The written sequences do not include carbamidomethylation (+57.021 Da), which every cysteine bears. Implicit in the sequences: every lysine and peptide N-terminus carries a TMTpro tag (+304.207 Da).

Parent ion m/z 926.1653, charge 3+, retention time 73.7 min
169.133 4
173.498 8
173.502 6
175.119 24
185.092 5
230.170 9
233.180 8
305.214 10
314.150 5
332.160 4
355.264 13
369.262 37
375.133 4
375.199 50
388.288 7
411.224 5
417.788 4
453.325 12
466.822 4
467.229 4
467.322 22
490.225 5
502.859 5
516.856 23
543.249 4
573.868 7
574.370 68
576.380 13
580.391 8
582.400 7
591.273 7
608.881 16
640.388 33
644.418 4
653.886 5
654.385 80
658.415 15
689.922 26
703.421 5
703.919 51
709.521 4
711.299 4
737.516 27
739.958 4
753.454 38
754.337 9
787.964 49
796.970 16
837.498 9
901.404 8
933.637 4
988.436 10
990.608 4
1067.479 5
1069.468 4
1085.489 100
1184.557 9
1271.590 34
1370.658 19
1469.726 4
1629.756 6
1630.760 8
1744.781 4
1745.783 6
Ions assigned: 175.119 y1 +R, 375.199 y3 +AE, 490.225 y4 +D, 591.273 y5 +T, 754.337 y6 +Y, 901.404 y7 +F, 988.436 y8 +S, 1085.489 y9 +P, 543.249 y9²⁺, 1184.557 y10 +V, 1271.590 y11 +S, 1370.658 y12 +V, 1469.726 y13 +V, 1629.756 y14 +C, 1744.781 y15 +D, 737.516 b1 +K, 369.262 b1²⁺, 417.788 b2²⁺ +P, 933.637 b3 +V, 467.322 b3²⁺, 516.856 b4²⁺ +V, 574.370 b5²⁺ +D, 654.385 b6²⁺ +C, 703.919 b7²⁺ +V, 753.454 b8²⁺ +V, 796.970 b9²⁺ +S, 1067.479 y9-H2O, 787.964 b9-H2O²⁺, 837.498 b10-H2O²⁺, 709.521 a1, 185.092 int PS, 314.150 int PSF-H2O, 332.160 int PSF, 375.133 int VDC, 411.224 int PVVD, 711.299 int PSFYTD, 305.214 cleaved tag, 1630.760 y14 13C, 1745.783 y15 13C
Sequence: KPVVDCVVSVPSFYTDAER (almost certain)
Formula: C112[13C]14H200N26[15N]4O37S | Mass error: -0.8 ppm | Matched intensity: 77% | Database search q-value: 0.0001 | Source protein: Heat shock 70 kDa protein 4 (Hspa4, O88600) | Location: 135-153 | Precursor neutral mass: 2775.474 Da

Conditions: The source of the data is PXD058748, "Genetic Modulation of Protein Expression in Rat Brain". Sample from Rattus norvegicus. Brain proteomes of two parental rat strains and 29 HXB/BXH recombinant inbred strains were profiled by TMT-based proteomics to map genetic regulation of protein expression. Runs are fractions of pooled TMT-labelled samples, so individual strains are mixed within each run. Conditions of this sample: material: whole brain. The protease here was trypsin. Fragmentation: HCD; instrument: Orbitrap Fusion.